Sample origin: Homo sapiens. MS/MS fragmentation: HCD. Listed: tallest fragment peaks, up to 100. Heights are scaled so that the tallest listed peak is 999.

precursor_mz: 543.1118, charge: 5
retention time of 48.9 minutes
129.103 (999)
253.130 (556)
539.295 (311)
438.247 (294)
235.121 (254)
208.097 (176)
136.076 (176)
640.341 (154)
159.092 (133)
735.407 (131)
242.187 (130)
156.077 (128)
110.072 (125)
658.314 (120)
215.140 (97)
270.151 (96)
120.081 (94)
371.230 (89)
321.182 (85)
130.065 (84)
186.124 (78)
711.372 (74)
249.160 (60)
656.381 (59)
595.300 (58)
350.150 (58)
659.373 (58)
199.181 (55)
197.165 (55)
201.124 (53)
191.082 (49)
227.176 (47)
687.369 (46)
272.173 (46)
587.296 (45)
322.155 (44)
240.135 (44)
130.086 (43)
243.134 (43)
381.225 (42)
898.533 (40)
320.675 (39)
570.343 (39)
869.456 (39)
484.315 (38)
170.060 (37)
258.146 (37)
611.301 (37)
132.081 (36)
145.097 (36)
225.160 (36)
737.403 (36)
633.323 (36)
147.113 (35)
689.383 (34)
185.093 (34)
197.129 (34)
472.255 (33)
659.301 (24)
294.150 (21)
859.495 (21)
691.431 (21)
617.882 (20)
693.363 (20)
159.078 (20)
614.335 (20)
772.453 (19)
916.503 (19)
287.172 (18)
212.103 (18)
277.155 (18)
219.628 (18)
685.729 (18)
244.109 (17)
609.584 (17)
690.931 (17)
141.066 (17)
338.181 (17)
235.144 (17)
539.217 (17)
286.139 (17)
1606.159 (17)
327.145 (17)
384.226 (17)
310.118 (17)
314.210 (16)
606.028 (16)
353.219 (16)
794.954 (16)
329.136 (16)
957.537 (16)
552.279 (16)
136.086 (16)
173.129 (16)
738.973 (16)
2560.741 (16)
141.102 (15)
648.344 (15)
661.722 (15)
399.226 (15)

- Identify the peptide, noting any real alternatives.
  LKEILKERELKIYWGTATTGKPH
Match confidence: 0.99

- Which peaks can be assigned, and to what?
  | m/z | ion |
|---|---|
| 110.072 | imm H |
| 136.076 | imm Y |
| 156.077 | y1 |
| 159.092 | imm W |
| 219.628 | y4++ |
| 225.160 | b2-NH3 |
| 235.121 | y2-H2O |
| 242.187 | b2 |
| 253.130 | y2 |
| 270.151 | y5++ |
| 287.172 | TGK internal |
| 320.675 | y6++ |
| 353.219 | b3-H2O |
| 371.230 | b3 |
| 381.225 | y3 |
| 384.226 | TGKP internal |
| 438.247 | y4 |
| 484.315 | b4 |
| 539.295 | y5 |
| 570.343 | b9++ |
| 617.882 | b10-H2O++ |
| 640.341 | y6 |
| 690.931 | b11++ |
| 691.431 | b11++ iso1 |
| 693.363 | y7-H2O |
| 869.456 | y9 |

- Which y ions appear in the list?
  y1, y2, y3, y4, y5, y6 and y9.

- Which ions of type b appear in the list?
  b2, b3, b4, b9 and b11.

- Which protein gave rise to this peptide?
  Tyrosine--tRNA ligase, cytoplasmic (YARS1, P54577), residues 27 to 49.

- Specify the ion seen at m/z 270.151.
  m/z 270.151: y5++, the last 5 residues (TGKPH), charge 2+.